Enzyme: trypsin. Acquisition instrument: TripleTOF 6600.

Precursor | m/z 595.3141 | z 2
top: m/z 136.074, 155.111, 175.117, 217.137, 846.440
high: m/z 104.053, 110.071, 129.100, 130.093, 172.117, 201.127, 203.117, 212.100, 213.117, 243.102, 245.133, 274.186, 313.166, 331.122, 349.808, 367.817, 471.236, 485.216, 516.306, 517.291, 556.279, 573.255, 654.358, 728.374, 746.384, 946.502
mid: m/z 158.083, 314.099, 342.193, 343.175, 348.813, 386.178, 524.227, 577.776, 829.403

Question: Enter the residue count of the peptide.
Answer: 10 residues.

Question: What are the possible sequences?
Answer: MIVTNDLEVR (prob. 0.99)

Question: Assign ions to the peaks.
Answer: 104.053 = imm(M), 175.117 = y1, 217.137 = a2, 245.133 = b2, 274.186 = y2, 331.122 = int. TND, 516.306 = y4, 829.403 = y7-NH3, 846.440 = y7

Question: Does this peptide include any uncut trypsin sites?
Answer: Count: 0.

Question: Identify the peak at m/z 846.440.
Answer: The peak at m/z 846.440 is assigned to y7, which represents the last 7 residues (TNDLEVR), charge 1+.

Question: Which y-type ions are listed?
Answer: y1, y2, y4 and y7.

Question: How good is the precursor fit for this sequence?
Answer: The mass error is -3.0 ppm, as the calculated m/z is 595.3159.